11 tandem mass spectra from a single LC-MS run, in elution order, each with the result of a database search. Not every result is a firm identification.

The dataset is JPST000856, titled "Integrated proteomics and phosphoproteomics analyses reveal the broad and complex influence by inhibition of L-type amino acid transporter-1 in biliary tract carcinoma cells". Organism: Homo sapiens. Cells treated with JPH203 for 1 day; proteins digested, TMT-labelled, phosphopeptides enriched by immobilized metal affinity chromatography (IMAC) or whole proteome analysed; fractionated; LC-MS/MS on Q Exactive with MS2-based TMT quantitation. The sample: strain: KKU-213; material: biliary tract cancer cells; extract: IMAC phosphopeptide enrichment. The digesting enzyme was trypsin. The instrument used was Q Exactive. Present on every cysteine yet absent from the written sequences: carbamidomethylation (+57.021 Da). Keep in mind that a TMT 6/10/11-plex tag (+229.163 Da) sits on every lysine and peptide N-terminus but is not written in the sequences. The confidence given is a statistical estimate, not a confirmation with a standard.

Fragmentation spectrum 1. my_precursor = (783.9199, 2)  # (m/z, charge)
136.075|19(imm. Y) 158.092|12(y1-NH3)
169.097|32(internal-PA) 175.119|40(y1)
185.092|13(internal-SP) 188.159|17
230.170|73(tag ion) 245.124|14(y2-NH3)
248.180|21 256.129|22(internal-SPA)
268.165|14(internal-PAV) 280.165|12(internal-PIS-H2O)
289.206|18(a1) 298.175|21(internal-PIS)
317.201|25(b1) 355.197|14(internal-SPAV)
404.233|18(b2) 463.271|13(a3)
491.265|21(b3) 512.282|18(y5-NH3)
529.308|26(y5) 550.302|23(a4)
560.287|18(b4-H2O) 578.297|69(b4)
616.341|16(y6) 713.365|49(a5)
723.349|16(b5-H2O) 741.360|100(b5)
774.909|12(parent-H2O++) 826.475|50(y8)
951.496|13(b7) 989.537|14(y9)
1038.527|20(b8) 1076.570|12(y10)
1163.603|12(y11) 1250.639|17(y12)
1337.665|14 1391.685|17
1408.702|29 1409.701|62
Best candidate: SSSSYPISPAVSR
Probability correct: 99%
Alternative assignments: none
Organism: Homo sapiens

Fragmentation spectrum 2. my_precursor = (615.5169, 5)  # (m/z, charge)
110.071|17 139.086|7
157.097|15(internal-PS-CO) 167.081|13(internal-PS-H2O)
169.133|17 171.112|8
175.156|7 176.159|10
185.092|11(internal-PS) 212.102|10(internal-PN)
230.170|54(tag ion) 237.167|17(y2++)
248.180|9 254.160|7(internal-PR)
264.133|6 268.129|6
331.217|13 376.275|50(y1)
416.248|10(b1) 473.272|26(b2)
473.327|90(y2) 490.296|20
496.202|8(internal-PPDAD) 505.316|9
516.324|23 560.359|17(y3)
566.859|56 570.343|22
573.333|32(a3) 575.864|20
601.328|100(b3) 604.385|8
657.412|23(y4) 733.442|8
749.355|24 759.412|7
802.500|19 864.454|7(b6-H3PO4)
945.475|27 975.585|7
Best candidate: WGQPPS[Phospho]PTPVPRPPDADPNTPSPK
Probability correct: 55%
Alternative assignments: WGQPPSPT[Phospho]PVPRPPDADPNTPSPK, 20%; WGQPPSPTPVPRPPDADPNT[Phospho]PSPK, 10%
The doubt is over which residue is modified.
Organism: Homo sapiens

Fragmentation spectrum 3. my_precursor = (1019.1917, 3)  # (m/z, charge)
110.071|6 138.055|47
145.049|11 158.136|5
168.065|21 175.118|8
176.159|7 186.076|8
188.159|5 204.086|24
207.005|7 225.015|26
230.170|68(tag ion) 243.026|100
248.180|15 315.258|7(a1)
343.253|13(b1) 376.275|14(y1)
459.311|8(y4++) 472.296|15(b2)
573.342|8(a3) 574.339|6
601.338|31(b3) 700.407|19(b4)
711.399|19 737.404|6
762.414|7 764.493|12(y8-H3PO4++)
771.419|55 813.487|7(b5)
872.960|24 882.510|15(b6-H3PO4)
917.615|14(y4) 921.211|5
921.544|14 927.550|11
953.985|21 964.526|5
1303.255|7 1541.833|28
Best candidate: IEEVLS[Phospho]PEGS[Phospho]PSKS[Phospho]PSKK
Probability correct: 80%
Alternative assignments: IEEVLS[Phospho]PEGS[Phospho]PS[Phospho]KSPSKK, 15%
The doubt is over which residue is modified.
Organism: Homo sapiens

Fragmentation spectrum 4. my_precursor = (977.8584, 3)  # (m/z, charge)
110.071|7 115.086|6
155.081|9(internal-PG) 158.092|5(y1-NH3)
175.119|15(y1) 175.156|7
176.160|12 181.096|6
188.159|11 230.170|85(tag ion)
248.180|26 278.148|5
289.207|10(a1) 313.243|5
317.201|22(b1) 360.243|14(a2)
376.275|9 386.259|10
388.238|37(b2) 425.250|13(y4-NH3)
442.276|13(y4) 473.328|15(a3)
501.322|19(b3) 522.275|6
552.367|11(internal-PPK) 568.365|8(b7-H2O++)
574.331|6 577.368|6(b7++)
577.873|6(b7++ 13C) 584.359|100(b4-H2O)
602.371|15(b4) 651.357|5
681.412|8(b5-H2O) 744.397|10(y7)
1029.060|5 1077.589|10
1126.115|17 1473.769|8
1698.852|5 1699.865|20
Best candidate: SALTPPKPESGLT[Phospho]LQESNTPGLR
Probability correct: 40%
Alternative assignments: SALTPPKPES[Phospho]GLTLQESNTPGLR, 25%; SALT[Phospho]PPKPESGLTLQESNTPGLR, 10%; SALTPPKPESGLTLQESNT[Phospho]PGLR, 10%
The doubt is over which residue is modified.
Organism: Homo sapiens

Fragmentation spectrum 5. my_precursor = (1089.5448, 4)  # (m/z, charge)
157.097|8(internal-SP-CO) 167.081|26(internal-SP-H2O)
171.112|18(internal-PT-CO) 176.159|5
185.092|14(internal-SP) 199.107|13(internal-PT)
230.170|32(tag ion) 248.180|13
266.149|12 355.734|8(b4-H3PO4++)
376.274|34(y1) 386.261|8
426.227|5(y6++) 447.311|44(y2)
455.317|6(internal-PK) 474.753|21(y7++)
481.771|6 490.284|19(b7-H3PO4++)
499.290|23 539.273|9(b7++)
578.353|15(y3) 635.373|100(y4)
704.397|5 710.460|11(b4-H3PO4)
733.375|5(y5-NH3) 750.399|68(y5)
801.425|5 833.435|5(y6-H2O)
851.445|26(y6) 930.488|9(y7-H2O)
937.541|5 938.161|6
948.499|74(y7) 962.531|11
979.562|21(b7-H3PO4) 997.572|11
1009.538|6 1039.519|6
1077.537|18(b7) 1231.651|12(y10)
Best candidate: RRVS[Phospho]GPDPKPGS[Phospho]NCSPAQSVLSEVPSVPTN[Deamidated]GMAK
Probability correct: 90%
Alternative assignments: none
Organism: Homo sapiens

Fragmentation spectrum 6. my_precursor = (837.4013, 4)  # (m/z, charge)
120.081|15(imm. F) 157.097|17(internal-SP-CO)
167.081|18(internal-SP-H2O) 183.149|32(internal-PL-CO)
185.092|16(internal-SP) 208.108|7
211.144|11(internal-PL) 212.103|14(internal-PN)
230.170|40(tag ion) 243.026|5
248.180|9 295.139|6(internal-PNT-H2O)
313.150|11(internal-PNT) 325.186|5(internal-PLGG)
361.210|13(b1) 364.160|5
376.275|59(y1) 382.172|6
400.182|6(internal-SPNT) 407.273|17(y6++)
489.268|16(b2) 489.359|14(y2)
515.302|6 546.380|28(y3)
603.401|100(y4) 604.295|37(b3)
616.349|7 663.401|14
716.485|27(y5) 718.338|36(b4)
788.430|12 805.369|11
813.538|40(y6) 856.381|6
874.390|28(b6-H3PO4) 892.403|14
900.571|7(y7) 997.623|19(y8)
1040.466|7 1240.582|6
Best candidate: MQN[Deamidated]NS[Phospho]SPSISPNTSFTSDGSPSPLGGIK
Probability correct: 85%
Alternative assignments: none
Organism: Homo sapiens

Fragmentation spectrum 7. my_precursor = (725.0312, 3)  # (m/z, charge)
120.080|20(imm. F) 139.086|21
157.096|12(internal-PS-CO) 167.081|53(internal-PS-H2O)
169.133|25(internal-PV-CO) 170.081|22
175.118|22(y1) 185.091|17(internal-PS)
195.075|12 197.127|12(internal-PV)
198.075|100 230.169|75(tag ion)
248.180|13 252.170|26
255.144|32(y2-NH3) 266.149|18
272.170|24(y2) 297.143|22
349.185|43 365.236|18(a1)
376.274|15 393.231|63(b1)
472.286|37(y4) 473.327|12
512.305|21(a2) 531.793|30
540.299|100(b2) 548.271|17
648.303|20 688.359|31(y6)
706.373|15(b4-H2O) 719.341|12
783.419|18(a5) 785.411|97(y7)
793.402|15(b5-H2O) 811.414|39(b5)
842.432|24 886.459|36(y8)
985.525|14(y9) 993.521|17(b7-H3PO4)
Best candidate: YFPSSLS[Phospho]PVTPSESLPR
Probability correct: 98%
Alternative assignments: none
Organism: Homo sapiens

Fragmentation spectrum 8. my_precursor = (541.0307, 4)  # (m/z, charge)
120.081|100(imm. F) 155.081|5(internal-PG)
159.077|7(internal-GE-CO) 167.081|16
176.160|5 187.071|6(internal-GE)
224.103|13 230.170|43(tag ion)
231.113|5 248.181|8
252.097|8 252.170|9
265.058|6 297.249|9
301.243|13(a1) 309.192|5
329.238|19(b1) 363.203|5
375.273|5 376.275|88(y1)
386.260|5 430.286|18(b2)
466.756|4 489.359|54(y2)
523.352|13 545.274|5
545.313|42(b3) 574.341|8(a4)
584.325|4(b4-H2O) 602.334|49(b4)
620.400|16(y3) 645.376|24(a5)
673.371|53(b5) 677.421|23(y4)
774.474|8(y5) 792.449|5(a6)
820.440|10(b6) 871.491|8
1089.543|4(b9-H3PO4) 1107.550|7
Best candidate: VTN[Deamidated]GAFT[Phospho]GEISPGMIK
Probability correct: 90%
Alternative assignments: none
Organism: Homo sapiens

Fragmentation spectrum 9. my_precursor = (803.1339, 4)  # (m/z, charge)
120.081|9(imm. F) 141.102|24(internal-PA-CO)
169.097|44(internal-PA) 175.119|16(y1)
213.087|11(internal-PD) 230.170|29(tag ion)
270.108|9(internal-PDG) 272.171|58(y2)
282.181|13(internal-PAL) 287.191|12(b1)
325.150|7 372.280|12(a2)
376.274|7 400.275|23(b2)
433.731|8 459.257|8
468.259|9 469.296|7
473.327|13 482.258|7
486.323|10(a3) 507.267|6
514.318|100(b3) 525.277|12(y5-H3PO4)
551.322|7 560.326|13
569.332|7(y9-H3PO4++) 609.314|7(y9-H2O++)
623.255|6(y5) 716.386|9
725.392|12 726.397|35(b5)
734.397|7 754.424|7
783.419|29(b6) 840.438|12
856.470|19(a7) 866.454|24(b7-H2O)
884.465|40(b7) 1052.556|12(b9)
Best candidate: GLNPDGTPALS[Phospho]TLGGFS[Phospho]PASKPSS[Phospho]PR
Probability correct: 25%
Alternative assignments: GLNPDGTPALST[Phospho]LGGFS[Phospho]PASKPSS[Phospho]PR, 25%; GLNPDGTPALSTLGGFS[Phospho]PAS[Phospho]KPSS[Phospho]PR, 20%
The doubt is over which residue is modified.

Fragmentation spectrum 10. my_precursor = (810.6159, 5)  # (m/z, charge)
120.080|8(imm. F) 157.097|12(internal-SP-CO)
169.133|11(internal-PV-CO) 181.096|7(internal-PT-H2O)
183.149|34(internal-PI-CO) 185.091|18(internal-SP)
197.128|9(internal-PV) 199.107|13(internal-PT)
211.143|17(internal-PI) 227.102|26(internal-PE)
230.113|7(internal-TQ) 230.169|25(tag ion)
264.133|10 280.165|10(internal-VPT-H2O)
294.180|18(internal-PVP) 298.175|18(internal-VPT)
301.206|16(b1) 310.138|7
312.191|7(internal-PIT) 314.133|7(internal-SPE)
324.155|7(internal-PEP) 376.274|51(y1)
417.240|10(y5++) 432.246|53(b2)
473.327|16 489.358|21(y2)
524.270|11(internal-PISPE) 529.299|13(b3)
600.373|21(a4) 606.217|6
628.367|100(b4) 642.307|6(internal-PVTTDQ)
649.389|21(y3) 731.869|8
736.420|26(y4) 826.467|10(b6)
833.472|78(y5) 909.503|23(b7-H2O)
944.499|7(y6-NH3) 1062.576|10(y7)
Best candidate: AMPVPTTP[Oxidation]EFQS[Phospho]PVTTDQPISPEPITQPSCIK selected as M+1
Probability correct: 20%
Alternative assignments: AMPVPTTPEFQS[Phospho]P[Oxidation]VTTDQPISPEPITQPSCIK selected as M+1, 20%; AMPVPTTPEFQS[Phospho]PVTTDQP[Oxidation]ISPEPITQPSCIK selected as M+1, 15%; AMPVPTTPEFQS[Phospho]PVTTDQPISPEP[Oxidation]ITQPSCIK selected as M+1, 15%
The doubt is over which residue is modified.

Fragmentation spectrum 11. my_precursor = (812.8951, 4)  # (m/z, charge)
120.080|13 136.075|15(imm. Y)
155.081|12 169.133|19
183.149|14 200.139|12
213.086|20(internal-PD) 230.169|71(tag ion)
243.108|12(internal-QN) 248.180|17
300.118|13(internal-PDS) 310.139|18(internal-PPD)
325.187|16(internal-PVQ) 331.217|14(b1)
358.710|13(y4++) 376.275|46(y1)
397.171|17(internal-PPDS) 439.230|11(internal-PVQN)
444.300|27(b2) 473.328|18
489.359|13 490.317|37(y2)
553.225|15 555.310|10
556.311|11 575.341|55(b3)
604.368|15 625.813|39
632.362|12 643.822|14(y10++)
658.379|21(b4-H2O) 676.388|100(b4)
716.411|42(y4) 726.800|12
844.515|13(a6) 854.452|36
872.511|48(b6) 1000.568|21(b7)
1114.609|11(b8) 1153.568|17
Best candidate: TLMTPVQNLEQSY[Phospho]M[Oxidation]PPDSSSPENK selected as M+1
Probability correct: 35%
Alternative assignments: TLMTPVQNLEQS[Phospho]YM[Oxidation]PPDSSSPENK selected as M+1, 35%; TLMTPVQNLEQSYM[Oxidation]PPDSSS[Phospho]PENK selected as M+1, 10%
The doubt is over which residue is modified.